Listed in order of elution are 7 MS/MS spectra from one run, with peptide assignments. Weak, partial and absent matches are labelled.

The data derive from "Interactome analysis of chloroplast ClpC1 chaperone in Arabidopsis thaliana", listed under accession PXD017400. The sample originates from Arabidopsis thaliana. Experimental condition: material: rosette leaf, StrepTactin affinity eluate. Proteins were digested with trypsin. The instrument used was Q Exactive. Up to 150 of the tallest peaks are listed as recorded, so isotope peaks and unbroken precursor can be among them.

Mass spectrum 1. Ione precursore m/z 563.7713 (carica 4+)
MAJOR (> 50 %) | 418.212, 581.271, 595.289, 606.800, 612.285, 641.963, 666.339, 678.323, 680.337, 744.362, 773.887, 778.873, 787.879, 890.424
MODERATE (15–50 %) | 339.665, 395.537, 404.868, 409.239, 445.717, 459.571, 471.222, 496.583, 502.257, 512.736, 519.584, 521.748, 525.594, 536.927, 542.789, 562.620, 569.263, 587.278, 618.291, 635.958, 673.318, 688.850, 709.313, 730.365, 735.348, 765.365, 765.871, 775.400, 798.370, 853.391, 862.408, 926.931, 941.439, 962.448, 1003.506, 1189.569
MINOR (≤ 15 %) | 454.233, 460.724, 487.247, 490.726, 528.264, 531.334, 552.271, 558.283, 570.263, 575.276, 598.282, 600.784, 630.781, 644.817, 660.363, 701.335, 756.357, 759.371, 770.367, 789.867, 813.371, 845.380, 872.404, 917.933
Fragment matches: none made
Ranked matches: no reliable match

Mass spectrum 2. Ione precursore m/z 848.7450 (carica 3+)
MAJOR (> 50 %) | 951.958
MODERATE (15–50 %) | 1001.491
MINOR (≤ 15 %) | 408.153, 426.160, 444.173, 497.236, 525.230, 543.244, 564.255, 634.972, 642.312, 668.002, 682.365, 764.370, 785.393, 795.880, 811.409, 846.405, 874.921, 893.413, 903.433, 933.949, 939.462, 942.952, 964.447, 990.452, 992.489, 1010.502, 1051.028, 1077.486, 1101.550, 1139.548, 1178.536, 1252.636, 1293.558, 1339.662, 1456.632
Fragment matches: 682.365 (y6) | 811.409 (y7 +E) | 939.462 (y8 +Q) | 1010.502 (y9 +A) | 1139.548 (y10 +E) | 1252.636 (y11 +L) | 1339.662 (y12 +S) | 795.880 (y15++ +GGH) | 846.405 (y16++ +T) | 874.921 (y17++ +G) | 903.433 (y18++ +G) | 951.958 (y19++ +P) | 1001.491 (y20++ +V) | 1051.028 (y21++ +V) | 1101.550 (y22++ +T) | 444.173 (b4) | 543.244 (b5 +V) | 642.312 (b6 +V) | 992.489 (y9-H2O) | 942.952 (y19-H2O++) | 426.160 (b4-H2O) | 525.230 (b5-H2O)
Ranked matches:
1. [+27.9949]-QGETVVPGGTGGHSLEAQEHLAEGR - good

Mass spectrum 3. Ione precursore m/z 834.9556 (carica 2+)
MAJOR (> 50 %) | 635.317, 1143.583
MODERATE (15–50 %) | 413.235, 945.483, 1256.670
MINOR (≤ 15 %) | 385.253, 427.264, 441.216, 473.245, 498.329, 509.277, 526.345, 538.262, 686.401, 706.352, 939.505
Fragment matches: 441.216 (y4) | 538.262 (y5 +P) | 635.317 (y6 +P) | 706.352 (y7 +A) | 945.483 (y10 +PAA) | 473.245 (y10++) | 1143.583 (y12 +PT) | 1256.670 (y13 +L) | 509.277 (internal-PTPAAA)
Ranked matches:
1. EAVILPTPAAAPPHVGE - good
Peptide ends: one end was not made by the enzyme

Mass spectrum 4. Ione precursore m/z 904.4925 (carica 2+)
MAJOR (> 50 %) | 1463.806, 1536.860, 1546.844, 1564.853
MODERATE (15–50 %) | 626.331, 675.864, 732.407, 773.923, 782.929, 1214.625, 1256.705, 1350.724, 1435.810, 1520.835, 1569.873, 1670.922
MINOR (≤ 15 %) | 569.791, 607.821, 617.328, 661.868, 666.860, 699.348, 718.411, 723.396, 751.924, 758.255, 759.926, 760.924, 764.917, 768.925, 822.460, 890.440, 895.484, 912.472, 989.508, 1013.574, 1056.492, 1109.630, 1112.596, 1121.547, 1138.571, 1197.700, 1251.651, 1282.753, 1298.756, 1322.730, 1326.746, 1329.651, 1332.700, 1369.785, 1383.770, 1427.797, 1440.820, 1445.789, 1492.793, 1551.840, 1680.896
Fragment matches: 1109.630 (y10) | 1256.705 (y11 +F) | 1369.785 (y12 +L) | 1440.820 (y13 +A) | 1569.873 (y14 +E) | 1670.922 (y15 +T) | 699.348 (b6) | 912.472 (b8 +GR) | 1138.571 (b10 +PE) | 569.791 (b10++) | 1251.651 (b11 +I) | 626.331 (b11++) | 1350.724 (b12 +V) | 675.864 (b12++) | 1463.806 (b13 +I) | 732.407 (b13++) | 1564.853 (b14 +T) | 782.929 (b14++) | 1121.547 (b10-NH3) | 617.328 (b11-H2O++) | 1332.700 (b12-H2O) | 666.860 (b12-H2O++) | 1445.789 (b13-H2O) | 723.396 (b13-H2O++) | 1546.844 (b14-H2O) | 773.923 (b14-H2O++) | 822.460 (b15-H2O++) | 1322.730 (a12) | 1435.810 (a13) | 1536.860 (a14) | 895.484 (prec-H2O++)
Ranked matches:
1. HTEALFGRPEIVITPQ - firm
Peptide ends: one end was not made by the enzyme

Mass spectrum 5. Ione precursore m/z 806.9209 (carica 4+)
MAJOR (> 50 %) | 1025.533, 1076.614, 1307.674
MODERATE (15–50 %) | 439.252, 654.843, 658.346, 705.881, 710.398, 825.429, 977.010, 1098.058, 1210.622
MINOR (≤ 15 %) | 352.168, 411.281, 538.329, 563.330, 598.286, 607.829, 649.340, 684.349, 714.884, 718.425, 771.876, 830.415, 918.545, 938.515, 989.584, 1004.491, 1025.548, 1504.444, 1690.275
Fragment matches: 563.330 (y5) | 710.398 (y6 +F) | 825.429 (y7 +D) | 938.515 (y8 +I) | 1025.548 (y9 +S) | 1210.622 (y11 +GQ) | 1307.674 (y12 +P) | 607.829 (b10++) | 658.346 (b11++ +T) | 714.884 (b12++ +L) | 649.340 (b11-H2O++) | 705.881 (b12-H2O++) | 352.168 (internal-FFG) | 598.286 (internal-PGQSID)
Ranked matches:
1. TDKIK[+57.0215]DEDIVTLVDQFPGQSIDFFGALR - speculative
2. TDK[+57.0215]IKDEDIVTLVDQFPGQSIDFFGALR - speculative
3. [+57.0215]-TDKIKDEDIVTLVDQFPGQSIDFFGALR - speculative
Too few site-determining ions to place the modification firmly.

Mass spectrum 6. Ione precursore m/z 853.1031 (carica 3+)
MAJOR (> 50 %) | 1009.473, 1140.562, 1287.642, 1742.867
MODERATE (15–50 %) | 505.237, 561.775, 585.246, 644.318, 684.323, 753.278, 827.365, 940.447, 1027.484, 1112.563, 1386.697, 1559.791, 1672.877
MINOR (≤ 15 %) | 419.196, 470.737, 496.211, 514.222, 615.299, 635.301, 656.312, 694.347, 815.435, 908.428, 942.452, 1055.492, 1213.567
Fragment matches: 827.365 (b8) | 940.447 (b9 +L) | 1027.484 (b10 +S) | 1140.562 (b11 +I) | 1287.642 (b12 +F) | 644.318 (b12++) | 1386.697 (b13 +V) | 1742.867 (b17) | 1009.473 (b10-H2O) | 505.237 (b10-H2O++) | 561.775 (b11-H2O++) | 1112.563 (a11) | 585.246 (internal-PDVSDA)
Ranked matches:
1. RASENGPDLSIFVGDLAPDVSDAVL - good
Peptide ends: one end was not made by the enzyme

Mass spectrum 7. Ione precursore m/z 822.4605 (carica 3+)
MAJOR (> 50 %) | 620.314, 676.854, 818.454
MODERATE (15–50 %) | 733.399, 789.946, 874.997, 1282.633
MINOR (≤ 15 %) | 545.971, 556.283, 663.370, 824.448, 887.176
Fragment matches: 824.448 (b7) | 556.283 (b10++ +GTE) | 620.314 (b11++ +Q) | 676.854 (b12++ +I) | 733.399 (b13++ +L) | 789.946 (b14++ +L) | 818.454 (b15++ +G) | 874.997 (b16++ +L)
Ranked matches:
1. RLGHNFVGTEQILLGLIGEGTGIA - good
Peptide ends: one end was not made by the enzyme